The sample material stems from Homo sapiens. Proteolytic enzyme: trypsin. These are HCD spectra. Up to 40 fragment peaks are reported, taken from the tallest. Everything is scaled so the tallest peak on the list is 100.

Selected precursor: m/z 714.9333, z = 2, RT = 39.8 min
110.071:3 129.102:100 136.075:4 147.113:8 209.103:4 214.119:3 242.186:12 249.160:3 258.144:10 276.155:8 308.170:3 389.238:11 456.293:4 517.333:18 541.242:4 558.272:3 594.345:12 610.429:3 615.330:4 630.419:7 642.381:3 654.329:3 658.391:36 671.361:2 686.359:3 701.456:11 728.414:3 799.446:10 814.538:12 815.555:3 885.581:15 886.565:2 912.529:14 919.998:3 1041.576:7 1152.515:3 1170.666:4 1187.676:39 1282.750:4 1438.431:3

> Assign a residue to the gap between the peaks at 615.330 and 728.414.
The gap comes to 113.084. The residue that fits is leucine or isoleucine (L/I), residue mass 113.084.

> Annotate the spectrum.
147.113 y(1); 276.155 y(2); 389.238 y(3); 517.333 y(4); 630.419 y(5); 701.456 y(6); 814.538 y(7); 885.581 y(8); 1187.676 y(11); 594.345 y(11)^2; 658.391 y(12)^2; 242.186 b(2); 615.330 b(6); 308.170 b(6)^2; 728.414 b(7); 799.446 b(8); 912.529 b(9); 1282.750 b(12); 129.102 y(1)-H2O; 258.144 y(2)-H2O; 1170.666 y(11)-NH3

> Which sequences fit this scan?
IKGNMALAIKLEK (very strong)

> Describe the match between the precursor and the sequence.
The theoretical value, m/z 714.9340, yields a relative error of -1.0 ppm.

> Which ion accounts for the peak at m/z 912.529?
At m/z 912.529: b(9), corresponding to the first 9 residues (IKGNMALAI), charge 1+.